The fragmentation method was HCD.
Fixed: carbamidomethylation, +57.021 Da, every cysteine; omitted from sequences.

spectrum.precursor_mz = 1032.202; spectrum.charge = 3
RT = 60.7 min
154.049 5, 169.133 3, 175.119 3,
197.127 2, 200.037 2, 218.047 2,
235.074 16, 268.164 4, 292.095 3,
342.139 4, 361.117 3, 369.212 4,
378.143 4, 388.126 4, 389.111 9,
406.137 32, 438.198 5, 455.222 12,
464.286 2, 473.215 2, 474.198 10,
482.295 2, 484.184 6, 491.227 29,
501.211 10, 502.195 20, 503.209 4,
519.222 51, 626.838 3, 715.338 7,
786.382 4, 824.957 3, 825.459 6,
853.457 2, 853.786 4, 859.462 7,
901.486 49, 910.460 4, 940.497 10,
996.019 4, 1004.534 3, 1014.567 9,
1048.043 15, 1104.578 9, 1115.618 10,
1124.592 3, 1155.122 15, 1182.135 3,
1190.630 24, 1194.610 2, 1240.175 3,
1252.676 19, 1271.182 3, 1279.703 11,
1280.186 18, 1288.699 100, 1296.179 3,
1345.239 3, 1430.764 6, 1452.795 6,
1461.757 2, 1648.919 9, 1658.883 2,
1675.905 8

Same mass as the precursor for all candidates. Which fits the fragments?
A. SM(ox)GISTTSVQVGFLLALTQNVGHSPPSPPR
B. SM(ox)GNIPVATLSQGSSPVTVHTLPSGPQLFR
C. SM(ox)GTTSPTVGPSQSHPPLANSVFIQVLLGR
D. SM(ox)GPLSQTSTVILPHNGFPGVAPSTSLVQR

Choice B (SM(ox)GNIPVATLSQGSSPVTVHTLPSGPQLFR). b and y ions matched to peaks: 4 for A, 25 for B, 4 for C and 5 for D.

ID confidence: confident
Explained peaks:
169.133,int. PV-CO
175.119,y1
197.127,int. PV
235.074,b2
268.164,int. PVA
292.095,b3
342.139,b4-CH4SO
369.212,int. PVAT
378.143,a4
388.126,b4-H2O
389.111,b4-NH3
406.137,b4
455.222,b5-CH4SO
482.295,int. PVATL
491.227,a5
501.211,b5-H2O
502.195,b5-NH3
519.222,b5
626.838,y11 2+
715.338,b7
786.382,b8
824.957,y15 2+
825.459,y15 2+ 13C
859.462,y16-H2O 2+
901.486,y8
940.497,y18 2+
996.019,y19-NH3 2+
1004.534,y19 2+
1014.567,y9
1048.043,y20 2+
1104.578,y21 2+
1115.618,y10
1155.122,y22 2+
1182.135,y23-NH3 2+
1190.630,y23 2+
1240.175,y24 2+
1252.676,y11
1279.703,y25-H2O 2+
1280.186,y25-NH3 2+
1288.699,y25 2+
1345.239,y26 2+
1430.764,y28 2+
1452.795,y13
1648.919,y15